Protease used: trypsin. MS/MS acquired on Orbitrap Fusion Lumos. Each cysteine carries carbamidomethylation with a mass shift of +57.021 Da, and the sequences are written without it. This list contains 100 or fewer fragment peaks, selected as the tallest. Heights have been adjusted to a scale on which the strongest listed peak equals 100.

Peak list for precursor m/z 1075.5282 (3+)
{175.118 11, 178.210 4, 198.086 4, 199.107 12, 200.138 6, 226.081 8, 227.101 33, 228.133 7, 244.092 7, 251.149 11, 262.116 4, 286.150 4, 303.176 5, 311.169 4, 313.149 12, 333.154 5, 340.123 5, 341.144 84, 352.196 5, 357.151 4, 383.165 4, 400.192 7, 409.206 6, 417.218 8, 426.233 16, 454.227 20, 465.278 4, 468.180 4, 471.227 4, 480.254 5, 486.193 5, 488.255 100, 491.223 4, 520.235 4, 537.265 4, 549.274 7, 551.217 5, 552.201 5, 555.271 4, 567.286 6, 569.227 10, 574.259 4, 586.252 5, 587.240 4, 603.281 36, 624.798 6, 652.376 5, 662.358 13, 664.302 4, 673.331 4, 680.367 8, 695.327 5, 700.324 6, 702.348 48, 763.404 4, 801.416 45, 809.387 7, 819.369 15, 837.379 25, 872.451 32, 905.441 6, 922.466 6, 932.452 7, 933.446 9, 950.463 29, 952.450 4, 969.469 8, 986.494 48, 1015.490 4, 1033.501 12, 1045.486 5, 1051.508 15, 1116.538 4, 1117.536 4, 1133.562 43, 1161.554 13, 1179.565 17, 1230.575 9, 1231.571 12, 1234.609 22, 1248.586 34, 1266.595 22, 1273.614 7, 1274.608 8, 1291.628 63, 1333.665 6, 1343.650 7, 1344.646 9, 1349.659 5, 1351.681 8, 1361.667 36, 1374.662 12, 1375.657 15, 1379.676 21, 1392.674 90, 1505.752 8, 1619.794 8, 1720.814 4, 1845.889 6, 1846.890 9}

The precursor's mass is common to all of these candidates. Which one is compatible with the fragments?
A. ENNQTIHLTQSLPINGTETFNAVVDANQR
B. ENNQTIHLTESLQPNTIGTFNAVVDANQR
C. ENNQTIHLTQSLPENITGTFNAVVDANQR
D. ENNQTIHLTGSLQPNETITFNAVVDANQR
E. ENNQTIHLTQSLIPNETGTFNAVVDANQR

C, sequence ENNQTIHLTQSLPENITGTFNAVVDANQR. The b and y ion matches total 23 for A, 22 for B, 27 for C, 19 for D and 25 for E.

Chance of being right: 0.99
Explained peaks: 175.118 y1, 199.107 internal-PE-CO, 200.138 internal-NI-CO, 226.081 b2-H2O, 227.101 internal-PE, 228.133 internal-NI, 244.092 b2, 251.149 internal-IH, 262.116 internal-FN, 286.150 y2-NH3, 303.176 y2, 333.154 internal-FNA, 340.123 b3-H2O, 341.144 internal-PEN, 352.196 internal-TIH, 357.151 internal-NNQ, 400.192 y3-NH3, 417.218 y3, 426.233 internal-QSLP, 454.227 internal-LPEN, 465.278 internal-TIHL, 468.180 b4-H2O, 471.227 y4-NH3, 480.254 internal-QTIH, 486.193 b4, 488.255 y4, 555.271 internal-PENIT, 567.286 y10++, 569.227 b5-H2O, 586.252 y5-NH3, 587.240 b5, 603.281 y5, 624.798 b11-H2O++, 700.324 b6, 702.348 y6, 801.416 y7, 809.387 a7, 819.369 b7-H2O, 837.379 b7, 872.451 y8, 922.466 a8, 932.452 b8-H2O, 950.463 b8, 969.469 y9-NH3, 986.494 y9, 1033.501 b9-H2O, 1051.508 b9, 1116.538 y10-NH3, 1117.536 y10-NH3 isotope, 1133.562 y10, 1161.554 b10-H2O, 1179.565 b10, 1234.609 y11, 1248.586 b11-H2O, 1266.595 b11, 1273.614 y12-H2O, 1274.608 y12-NH3, 1291.628 y12, 1351.681 a12, 1361.667 b12-H2O, 1374.662 y13-H2O, 1375.657 y13-NH3, 1379.676 b12, 1392.674 y13, 1505.752 y14, 1619.794 y15, 1845.889 y17, 1846.890 y17 isotope